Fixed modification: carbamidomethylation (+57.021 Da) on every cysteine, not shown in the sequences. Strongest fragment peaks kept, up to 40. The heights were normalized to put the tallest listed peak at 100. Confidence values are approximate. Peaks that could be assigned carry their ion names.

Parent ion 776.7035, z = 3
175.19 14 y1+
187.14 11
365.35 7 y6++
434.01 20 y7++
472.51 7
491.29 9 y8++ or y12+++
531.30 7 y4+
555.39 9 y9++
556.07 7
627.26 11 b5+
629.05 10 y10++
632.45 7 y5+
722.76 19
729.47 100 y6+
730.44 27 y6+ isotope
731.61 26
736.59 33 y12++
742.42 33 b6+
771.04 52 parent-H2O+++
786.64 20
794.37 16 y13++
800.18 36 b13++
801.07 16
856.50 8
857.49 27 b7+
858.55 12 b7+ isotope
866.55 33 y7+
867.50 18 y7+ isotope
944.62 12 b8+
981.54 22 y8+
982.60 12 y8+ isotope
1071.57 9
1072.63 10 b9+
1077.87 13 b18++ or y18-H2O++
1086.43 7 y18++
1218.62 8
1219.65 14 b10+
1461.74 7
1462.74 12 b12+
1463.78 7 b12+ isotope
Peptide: RINNEDN(deam)SQFKDHPTLNER
Probability: 0.90
Alternative assignments: RINNEDNSQ(deam)FKDHPTLNER - 0.05
The doubt is over which residue is modified.
Modified residues: deamidation on N7; Molecular formula: C96H150N32O36; Calculated mass: 2327.0890 Da; Protein match: Serine/threonine-protein kinase tousled-like 1 (TLK1, Q9UKI8); Location: 437-455; Measured neutral mass: 2327.089 Da; Stretches of unproven order: I2-E5, L16-E18

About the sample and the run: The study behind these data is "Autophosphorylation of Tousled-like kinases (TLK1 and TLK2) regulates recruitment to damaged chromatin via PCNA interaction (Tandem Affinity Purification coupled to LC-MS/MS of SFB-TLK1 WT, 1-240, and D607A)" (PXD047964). The analysed material came from Homo sapiens. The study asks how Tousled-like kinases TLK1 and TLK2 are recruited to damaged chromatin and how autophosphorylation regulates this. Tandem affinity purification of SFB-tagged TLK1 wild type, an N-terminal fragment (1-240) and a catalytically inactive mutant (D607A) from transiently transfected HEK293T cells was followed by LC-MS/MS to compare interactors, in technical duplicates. Experimental condition: strain: HEK293T; material: cells; treatment: tandem affinity purification with SFB-TLK1 bait; extract: streptavidin and S-protein affinity purified complexes. Proteolysis was carried out with trypsin. Which instrument? Orbitrap Fusion Lumos. Fragment m/z values are accurate only to about 0.5.